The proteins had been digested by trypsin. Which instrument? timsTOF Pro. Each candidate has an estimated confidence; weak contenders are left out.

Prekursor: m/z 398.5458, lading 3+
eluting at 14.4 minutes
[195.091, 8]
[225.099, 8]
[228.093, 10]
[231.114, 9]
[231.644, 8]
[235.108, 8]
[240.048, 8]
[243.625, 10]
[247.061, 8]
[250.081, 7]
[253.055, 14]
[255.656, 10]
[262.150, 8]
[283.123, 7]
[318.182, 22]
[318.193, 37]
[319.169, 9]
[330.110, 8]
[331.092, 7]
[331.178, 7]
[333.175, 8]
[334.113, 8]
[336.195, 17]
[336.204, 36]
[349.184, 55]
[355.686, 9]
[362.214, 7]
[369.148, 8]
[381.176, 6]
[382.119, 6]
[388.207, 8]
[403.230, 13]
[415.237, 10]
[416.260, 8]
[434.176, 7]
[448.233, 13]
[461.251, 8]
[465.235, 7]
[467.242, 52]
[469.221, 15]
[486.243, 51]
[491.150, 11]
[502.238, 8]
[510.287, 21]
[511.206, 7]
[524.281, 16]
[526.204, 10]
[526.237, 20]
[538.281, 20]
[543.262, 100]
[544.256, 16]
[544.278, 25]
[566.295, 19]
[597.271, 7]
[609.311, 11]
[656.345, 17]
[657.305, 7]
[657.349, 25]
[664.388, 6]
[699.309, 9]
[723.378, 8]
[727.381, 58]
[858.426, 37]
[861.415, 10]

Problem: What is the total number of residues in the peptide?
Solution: 11 residues in total.

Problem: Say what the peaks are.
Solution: {"225.099": "HS internal", "231.114": "VM internal", "235.108": "y4-NH3++", "243.625": "y4++", "262.150": "y2+", "318.193": "b3-H2O+", "331.178": "y3-H2O+", "336.204": "b3+", "349.184": "y3+", "355.686": "y7-NH3++", "415.237": "VMAL internal", "467.242": "b4+", "469.221": "y4-NH3+", "486.243": "y4+", "510.287": "a5+", "526.237": "y5-NH3+", "538.281": "b5+", "543.262": "y5+", "656.345": "y6+", "727.381": "y7+", "858.426": "y8+"}

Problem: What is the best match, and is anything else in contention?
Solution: HVVMALGHSSR (almost certain)

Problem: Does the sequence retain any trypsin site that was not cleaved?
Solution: None.

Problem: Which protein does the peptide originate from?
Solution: FAD-dependent dehydrogenase (CCNA_01490, A0A0H3C7H0), residues 263 to 273.

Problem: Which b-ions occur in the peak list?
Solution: b3, b4 and b5.